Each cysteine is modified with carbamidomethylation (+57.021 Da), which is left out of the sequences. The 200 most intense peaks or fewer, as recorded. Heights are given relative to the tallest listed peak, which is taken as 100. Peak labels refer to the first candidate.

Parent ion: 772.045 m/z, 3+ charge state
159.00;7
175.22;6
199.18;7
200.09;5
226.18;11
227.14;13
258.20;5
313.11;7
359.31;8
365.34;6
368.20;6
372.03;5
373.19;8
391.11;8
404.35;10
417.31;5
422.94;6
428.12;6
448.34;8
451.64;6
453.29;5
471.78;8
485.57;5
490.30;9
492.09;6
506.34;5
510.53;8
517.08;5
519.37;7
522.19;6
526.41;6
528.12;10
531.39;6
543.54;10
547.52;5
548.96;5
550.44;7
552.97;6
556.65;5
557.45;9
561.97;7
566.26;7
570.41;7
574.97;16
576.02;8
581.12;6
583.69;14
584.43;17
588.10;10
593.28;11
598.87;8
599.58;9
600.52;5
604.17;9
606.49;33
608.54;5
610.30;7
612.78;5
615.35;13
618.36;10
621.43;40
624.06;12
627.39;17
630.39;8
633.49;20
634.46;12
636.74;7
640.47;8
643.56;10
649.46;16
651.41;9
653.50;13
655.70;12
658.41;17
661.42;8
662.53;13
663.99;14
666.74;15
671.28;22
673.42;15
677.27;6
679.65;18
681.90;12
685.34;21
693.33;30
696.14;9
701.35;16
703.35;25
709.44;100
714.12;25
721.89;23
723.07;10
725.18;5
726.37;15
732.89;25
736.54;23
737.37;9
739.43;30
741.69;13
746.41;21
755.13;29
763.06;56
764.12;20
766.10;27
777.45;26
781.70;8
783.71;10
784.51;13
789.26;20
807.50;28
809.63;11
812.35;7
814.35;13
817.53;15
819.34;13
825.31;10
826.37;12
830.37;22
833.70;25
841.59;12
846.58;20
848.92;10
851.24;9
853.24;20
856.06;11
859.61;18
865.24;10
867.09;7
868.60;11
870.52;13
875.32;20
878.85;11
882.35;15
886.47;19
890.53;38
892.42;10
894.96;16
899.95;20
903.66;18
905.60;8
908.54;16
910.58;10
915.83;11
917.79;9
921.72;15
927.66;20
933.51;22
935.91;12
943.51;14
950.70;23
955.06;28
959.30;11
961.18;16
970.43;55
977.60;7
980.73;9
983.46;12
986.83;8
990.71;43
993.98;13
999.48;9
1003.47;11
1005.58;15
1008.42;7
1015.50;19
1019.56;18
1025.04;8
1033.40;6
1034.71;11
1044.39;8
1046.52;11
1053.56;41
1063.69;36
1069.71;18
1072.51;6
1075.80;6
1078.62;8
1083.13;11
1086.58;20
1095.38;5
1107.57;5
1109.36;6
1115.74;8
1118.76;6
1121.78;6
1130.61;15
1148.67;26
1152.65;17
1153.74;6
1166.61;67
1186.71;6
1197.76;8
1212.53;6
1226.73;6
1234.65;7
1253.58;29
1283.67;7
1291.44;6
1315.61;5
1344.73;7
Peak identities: 175.22 is y1, 448.34 is y4, 519.37 is y5, 606.49 is y6, 693.33 is y7, 807.50 is y8, 970.43 is y9, 1069.71 is y10, 1166.61 is y11, 1253.58 is y12, 627.39 is y12++, 365.34 is b3, 621.43 is b5, 846.58 is b7, 933.51 is b8, 1148.67 is b10, 1344.73 is b12, 977.60 is b18++, 574.97 is b10++ or y11-H2O++
Match: NIHQQPQSQSPVYNSSASVSR
How sure: 99%
Other contenders: none
Molecular formula: C96H152N32O35
Share of listed intensity explained: 16%
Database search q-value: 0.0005

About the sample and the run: The sample was prepared from Pogona vitticeps. The proteins had been digested by trypsin. Data were collected on Orbitrap Fusion Lumos. Low-resolution MS/MS; allow 0.5 m/z on fragment masses.